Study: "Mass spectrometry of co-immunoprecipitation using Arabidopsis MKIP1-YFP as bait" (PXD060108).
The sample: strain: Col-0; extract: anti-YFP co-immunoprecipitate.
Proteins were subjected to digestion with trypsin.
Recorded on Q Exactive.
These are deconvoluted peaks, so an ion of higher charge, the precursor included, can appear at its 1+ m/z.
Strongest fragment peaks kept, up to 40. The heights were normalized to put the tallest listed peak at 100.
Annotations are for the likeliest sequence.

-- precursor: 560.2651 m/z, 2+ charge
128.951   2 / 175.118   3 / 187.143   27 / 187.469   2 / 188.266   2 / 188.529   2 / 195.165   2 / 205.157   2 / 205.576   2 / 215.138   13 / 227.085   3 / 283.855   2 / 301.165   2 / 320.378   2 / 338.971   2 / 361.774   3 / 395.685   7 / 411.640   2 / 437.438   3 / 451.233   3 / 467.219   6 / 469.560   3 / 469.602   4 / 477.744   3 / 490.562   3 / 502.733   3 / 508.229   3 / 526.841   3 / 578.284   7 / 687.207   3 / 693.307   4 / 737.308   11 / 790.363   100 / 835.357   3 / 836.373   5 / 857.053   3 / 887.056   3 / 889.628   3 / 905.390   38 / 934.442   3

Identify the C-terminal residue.
Residue: arginine (R).

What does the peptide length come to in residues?
A total of 11 residues.

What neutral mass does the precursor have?
It is 1118.516 Da, since (m/z − 1.00728) × 2 gives that value.

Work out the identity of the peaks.
| m/z | ion |
|---|---|
| 175.118 | y1 |
| 578.284 | y6 |
| 693.307 | y7 |
| 790.363 | y8 |
| 395.685 | y8 2+ |
| 905.390 | y9 |
| 215.138 | b2 |
| 187.143 | a2 |

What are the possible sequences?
{"TLDPDSATGSR": 0.99}

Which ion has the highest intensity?
The m/z 790.363 peak is y8, meaning the last 8 residues (PDSATGSR), charge 1+.

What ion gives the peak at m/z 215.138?
m/z 215.138 = b2; the first 2 residues (TL), charge 1+.

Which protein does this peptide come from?
Myosin-17 (XI-K, F4K5J1), residues 387 to 397 (shared; other genes: 4).

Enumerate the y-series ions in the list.
y1, y6, y7, y8 and y9.